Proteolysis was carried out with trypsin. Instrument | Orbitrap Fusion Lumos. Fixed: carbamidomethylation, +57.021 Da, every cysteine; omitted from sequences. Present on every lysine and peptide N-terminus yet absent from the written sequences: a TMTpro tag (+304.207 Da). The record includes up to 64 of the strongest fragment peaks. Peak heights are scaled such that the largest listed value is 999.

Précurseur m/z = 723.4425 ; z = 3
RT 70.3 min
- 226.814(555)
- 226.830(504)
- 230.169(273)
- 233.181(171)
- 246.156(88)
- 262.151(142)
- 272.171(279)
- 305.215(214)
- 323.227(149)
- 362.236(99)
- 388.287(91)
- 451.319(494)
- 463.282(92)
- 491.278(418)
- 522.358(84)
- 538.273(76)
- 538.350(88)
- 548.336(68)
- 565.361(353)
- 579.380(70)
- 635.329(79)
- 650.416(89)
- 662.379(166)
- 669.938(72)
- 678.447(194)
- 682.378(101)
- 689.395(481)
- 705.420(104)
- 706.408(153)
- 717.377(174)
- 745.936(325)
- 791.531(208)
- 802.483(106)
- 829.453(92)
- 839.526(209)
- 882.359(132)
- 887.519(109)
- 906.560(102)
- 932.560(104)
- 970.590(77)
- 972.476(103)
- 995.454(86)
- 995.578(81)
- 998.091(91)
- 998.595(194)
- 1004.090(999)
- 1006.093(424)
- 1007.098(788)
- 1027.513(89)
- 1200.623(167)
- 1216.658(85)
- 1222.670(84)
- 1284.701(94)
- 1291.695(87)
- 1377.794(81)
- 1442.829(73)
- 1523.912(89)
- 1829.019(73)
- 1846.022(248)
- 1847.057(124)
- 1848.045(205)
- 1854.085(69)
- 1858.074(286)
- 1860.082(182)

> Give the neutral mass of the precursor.
Taking the proton mass 1.00728 off the m/z and then multiplying by 3 gives 2167.306 Da.

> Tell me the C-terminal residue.
Lysine, K.

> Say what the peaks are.
y1 at 451.319, y2 at 565.361, y3 at 678.447, y4 at 791.531, y5 at 906.560, y6^2+ at 669.938, y9^2+ at 839.526, b1 at 362.236, b2 at 491.278, b4 at 717.377, b7 at 1377.794, b7^2+ at 689.395, b8^2+ at 745.936, b9^2+ at 802.483, y2-NH3 at 548.336, a2 at 463.282, internal PELKD at 887.519, whole tag at 305.215

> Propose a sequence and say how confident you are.
GEPELKDIINK (prob. 0.99)

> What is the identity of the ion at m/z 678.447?
The ion y3 accounts for m/z 678.447: the last 3 residues (INK), charge 1+.

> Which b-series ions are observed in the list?
b1, b2, b4, b7, b8 and b9.

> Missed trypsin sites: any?
Uncut after K6; total 1.

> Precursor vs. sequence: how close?
Theoretical m/z 723.4417; mass error +1.0 ppm.